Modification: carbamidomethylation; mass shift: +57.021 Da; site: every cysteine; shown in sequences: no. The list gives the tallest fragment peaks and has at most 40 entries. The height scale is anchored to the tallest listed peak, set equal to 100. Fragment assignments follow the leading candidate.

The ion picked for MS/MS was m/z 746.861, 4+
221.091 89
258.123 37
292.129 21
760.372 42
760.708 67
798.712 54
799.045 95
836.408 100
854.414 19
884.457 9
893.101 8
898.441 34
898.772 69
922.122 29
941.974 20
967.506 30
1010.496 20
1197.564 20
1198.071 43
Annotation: 221.09 = b2 | 258.12 = int AW | 292.13 = b3 | 760.37 = y20^3 | 760.71 = y20^3 13C | 798.71 = y21^3 | 799.05 = y21^3 13C | 836.41 = y22^3 | 884.46 = y15^2 | 898.44 = y23^3 | 898.77 = y23^3 13C | 922.12 = y24^3 | 941.97 = y16^2 | 1010.50 = y17^2 | 1197.56 = b22^2 | 1198.07 = b22^2 13C
What it could be: {"GYAWLDTGTHDSLLEASQYIATMERR": "90%"}
Modified residues: none
Chemical formula: C130H198N36O43S
Share of listed intensity explained: 93%
Bond coverage: 9 of 25
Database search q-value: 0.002
Order taken from the database: G1-Y2, T7-T9, S12-T22, M23-R26

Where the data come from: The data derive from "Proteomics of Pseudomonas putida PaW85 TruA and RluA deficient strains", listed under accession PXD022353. Sample source (organism): Pseudomonas putida KT2440. The sample: strain: PaW85 (KT2440 isogenic); material: whole cells; genotype: rluA deletion; medium: M9 glucose + casamino acids; time: mid-log phase. Protease: trypsin. Instrument of acquisition: LTQ Orbitrap XL.